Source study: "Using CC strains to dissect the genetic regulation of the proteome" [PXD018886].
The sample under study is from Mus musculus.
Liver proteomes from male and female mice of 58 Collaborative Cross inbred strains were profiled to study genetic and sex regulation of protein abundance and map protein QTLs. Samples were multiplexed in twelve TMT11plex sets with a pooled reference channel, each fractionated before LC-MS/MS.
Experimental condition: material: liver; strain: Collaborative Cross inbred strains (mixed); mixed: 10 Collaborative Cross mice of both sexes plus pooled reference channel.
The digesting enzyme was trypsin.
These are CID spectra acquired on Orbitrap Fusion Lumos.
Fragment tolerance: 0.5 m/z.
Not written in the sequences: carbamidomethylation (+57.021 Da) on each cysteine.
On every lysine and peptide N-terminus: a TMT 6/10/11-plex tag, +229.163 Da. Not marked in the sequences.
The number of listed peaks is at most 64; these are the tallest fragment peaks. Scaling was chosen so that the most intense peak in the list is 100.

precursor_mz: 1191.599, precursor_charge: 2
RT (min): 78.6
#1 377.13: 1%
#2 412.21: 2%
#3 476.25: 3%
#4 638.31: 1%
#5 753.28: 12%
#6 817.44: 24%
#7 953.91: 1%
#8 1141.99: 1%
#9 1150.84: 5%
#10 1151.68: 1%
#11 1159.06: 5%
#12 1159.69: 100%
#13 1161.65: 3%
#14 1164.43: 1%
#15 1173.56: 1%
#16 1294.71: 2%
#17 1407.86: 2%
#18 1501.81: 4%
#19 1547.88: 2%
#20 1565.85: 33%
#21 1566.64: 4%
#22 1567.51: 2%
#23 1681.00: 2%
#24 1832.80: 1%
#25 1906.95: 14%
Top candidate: M(+15.99)VPEDGTLTCSEPGIYVLR - strong
Mods: oxidation on M1; Theoretical neutral mass: 2381.1810 Da; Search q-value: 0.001; Measured neutral mass: 2381.183 Da; Cleavage: one end was not made by the enzyme; Order not shown by the fragments: M1-V2, P3-E4, G6-L8, T9-R19
Peak assignments: {"b2+": 476.25, "b5+ or y7+": 817.44, "a9+": 1161.65, "y11+": 1294.71, "y14+": 1565.85, "y15+": 1681.00, "y17+": 1906.95}